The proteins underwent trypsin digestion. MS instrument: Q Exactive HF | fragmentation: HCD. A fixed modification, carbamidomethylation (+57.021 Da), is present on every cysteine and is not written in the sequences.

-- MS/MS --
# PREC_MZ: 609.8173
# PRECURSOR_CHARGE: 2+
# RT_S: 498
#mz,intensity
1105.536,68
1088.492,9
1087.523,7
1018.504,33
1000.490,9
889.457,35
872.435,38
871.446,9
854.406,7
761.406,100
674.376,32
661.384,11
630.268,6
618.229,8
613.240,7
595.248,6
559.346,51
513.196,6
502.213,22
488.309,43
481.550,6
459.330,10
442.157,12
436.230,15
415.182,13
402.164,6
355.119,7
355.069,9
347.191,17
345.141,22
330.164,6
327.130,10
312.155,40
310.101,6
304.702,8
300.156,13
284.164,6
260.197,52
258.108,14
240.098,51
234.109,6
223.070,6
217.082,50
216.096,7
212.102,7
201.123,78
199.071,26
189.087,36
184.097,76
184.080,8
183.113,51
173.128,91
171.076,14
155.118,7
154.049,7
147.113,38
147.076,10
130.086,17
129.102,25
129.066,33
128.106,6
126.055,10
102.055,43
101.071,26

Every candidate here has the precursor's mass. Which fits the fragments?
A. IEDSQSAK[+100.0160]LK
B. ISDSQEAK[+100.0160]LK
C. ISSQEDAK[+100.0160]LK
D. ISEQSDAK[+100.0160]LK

(D)

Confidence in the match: high, 90%
Ions assigned:
immonium Q 101.071
immonium E 102.055
y(1)-H2O 129.102
y(1)-NH3 130.086
y(1) 147.113
a(2) 173.128
b(2)-H2O 183.113
int SE-CO 189.087
int SE-H2O 199.071
b(2) 201.123
int QS 216.096
int SE 217.082
int EQ-H2O 240.098
int EQ 258.108
y(2) 260.197
int AK[+100.0160] 300.156
b(3)-H2O 312.155
int SEQ-H2O 327.130
b(3) 330.164
int SEQ 345.141
int QSDA 402.164
int DAK[+100.0160] 415.182
y(7)-H2O++ 436.230
y(3) 488.309
int SDAK[+100.0160] 502.213
y(4) 559.346
y(5) 674.376
y(6) 761.406
y(7)-H2O 871.446
y(7)-NH3 872.435
y(7) 889.457
y(8)-H2O 1000.490
y(8) 1018.504
y(9)-H2O 1087.523
y(9) 1105.536